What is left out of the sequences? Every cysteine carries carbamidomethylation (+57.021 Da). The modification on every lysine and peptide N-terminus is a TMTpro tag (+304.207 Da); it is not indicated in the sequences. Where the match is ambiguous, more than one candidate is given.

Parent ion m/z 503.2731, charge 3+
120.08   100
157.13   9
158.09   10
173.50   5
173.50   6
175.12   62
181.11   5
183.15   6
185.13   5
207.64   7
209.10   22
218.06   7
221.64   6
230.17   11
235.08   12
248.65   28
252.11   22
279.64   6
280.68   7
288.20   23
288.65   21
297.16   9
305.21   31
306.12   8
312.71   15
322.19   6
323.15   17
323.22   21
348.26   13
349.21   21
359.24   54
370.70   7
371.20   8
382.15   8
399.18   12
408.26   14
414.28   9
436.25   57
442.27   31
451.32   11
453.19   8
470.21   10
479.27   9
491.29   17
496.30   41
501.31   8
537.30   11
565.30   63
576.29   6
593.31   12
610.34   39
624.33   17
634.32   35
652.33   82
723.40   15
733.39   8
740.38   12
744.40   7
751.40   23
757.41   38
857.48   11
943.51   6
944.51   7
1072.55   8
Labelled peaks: immonium F (120.08); int. AI-CO (157.13); y_1-NH3 (158.09); y_1 (175.12); int. HA-CO (181.11); int. AI (185.13); int. HA (209.10); y_4 2+ (248.65); int. NH (252.11); y_2 (288.20); y_5-NH3 2+ (297.16); tag ion (305.21); int. HAI (322.19); int. NHA (323.15); y_3 (359.24); y_6-NH3 2+ (370.70); int. FNH (399.18); a_1 (408.26); b_1 (436.25); int. FNHA (470.21); y_4-NH3 (479.27); y_4 (496.30); a_2 (537.30); b_2 (565.30); y_5-NH3 (593.31); y_5 (610.34); a_3 (624.33); b_3-H2O (634.32); b_3 (652.33); a_4 (723.40); b_4-H2O (733.39); y_6-NH3 (740.38); b_4 (751.40); y_6 (757.41); y_8 (943.51); y_8 iso1 (944.51); y_9 (1072.55)
Match: MESVFNHAIR, 99%
Modifications: only the fixed ones
Theoretical neutral mass: 1506.7938 Da
Explained intensity: 76%
Bond coverage: 9 of 9
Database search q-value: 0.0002
Observed mass: 1506.797 Da

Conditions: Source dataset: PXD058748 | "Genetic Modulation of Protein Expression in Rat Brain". The sample comes from Rattus norvegicus. Sample details: material: whole brain. The sample was digested using trypsin. The measurements used Orbitrap Fusion as the mass spectrometer and HCD for fragmentation.